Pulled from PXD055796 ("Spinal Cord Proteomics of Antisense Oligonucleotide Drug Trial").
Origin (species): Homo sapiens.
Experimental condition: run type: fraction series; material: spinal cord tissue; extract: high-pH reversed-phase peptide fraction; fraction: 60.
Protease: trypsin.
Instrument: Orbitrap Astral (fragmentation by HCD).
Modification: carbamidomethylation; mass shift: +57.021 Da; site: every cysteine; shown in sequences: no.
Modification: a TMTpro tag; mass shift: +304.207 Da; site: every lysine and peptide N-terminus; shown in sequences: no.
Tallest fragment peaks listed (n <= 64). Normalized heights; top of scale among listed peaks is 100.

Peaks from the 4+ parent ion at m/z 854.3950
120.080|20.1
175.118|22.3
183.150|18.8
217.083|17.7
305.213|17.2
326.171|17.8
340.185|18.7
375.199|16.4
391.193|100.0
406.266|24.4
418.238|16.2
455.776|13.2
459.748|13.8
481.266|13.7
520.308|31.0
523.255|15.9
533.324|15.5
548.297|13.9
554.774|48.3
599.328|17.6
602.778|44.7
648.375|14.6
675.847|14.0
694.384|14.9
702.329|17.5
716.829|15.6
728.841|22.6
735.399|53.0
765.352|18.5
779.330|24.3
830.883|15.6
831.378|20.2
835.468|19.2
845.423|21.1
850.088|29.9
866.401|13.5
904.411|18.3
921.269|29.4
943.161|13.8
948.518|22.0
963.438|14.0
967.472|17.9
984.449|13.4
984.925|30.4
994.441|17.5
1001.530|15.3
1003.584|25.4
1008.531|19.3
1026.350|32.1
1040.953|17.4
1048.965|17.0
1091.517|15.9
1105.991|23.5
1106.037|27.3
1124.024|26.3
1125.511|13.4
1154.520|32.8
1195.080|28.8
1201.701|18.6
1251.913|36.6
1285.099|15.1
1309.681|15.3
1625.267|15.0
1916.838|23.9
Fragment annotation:
120.080: immonium F
305.213: intact tag
326.171: PLD internal
340.185: PIE internal
391.193: y_3
406.266: b_1
520.308: b_2
602.778: y_10++
716.829: y_12++
735.399: b_4
765.352: y_13++
830.883: y_14++
831.378: y_14++ iso1
904.411: y_15++
948.518: b_6
984.449: y_16++
1048.965: y_17++
1091.517: b_7-NH3
1625.267: b_25-H2O++
Shortlist:
1. TNTNVNCPIECFMPLDVQADREDSRE (0.90)
Mods: only the fixed ones | Elemental formula: C134[13C]7H225N39[15N]2O51S3 | Calculated mass: 3413.5611 Da | Precursor mass error: -3.0 ppm | Bond coverage: 12 of 25 | Protein match: Fibronectin (FN1, P02751) | Location: 2452-2477